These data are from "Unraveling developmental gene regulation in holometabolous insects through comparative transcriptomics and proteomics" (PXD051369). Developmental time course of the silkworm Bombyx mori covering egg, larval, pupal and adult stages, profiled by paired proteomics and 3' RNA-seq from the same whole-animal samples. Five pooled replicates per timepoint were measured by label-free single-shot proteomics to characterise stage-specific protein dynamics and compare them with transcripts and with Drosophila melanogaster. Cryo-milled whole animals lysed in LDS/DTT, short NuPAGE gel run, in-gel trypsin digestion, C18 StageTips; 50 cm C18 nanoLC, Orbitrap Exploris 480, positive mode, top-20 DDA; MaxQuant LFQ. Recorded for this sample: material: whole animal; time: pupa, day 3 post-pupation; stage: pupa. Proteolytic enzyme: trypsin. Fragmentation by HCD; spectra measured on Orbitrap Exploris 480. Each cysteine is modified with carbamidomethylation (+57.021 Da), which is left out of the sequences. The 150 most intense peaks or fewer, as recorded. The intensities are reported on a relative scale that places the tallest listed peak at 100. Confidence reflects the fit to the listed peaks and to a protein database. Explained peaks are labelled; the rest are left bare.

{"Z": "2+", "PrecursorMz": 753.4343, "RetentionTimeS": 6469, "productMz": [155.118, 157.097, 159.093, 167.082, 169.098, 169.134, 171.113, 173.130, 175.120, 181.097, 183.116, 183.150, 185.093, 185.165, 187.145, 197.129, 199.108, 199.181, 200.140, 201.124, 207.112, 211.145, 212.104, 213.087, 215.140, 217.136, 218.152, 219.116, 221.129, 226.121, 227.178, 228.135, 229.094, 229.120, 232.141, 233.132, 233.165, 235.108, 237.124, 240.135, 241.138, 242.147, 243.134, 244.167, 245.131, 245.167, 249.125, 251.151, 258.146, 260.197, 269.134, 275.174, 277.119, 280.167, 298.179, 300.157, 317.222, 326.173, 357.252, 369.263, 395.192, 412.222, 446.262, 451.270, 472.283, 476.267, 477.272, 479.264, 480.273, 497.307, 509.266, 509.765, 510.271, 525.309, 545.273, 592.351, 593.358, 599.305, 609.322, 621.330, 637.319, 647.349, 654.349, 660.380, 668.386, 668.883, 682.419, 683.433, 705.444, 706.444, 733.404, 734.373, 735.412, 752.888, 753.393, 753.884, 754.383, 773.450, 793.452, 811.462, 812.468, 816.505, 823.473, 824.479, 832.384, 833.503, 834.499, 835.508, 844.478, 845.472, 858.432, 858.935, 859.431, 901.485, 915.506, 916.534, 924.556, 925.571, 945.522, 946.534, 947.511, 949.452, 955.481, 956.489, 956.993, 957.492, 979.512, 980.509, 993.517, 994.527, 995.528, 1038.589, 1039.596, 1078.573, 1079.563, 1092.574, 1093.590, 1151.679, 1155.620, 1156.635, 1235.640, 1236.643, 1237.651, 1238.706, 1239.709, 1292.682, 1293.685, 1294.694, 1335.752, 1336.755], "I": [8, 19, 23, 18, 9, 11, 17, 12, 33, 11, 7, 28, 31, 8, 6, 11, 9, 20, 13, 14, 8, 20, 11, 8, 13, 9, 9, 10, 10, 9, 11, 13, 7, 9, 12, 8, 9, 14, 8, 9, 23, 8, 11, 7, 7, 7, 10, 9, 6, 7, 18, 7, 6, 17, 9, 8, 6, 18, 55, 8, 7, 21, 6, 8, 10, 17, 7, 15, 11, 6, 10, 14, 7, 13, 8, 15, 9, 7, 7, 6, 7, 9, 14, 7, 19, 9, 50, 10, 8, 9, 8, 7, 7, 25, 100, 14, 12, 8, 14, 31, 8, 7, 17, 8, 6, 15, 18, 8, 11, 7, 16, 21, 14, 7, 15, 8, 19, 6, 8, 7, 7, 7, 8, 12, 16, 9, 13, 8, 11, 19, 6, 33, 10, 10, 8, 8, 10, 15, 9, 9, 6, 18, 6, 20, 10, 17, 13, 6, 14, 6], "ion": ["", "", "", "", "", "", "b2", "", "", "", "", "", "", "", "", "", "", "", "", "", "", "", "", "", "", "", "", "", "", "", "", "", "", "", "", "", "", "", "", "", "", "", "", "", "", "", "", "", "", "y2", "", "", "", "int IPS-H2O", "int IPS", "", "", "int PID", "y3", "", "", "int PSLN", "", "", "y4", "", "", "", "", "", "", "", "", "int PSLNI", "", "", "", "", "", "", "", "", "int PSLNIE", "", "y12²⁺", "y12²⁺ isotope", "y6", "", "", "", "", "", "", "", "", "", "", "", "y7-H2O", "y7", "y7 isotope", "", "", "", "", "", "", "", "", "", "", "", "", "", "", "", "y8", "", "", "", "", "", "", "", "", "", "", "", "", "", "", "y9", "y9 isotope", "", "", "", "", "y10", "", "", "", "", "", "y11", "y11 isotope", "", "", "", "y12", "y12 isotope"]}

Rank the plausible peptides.
GIPSLNIEPIDPLK - near certain, 99%

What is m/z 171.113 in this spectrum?
m/z 171.113 represents b2, namely the first 2 residues (GI), charge 1+.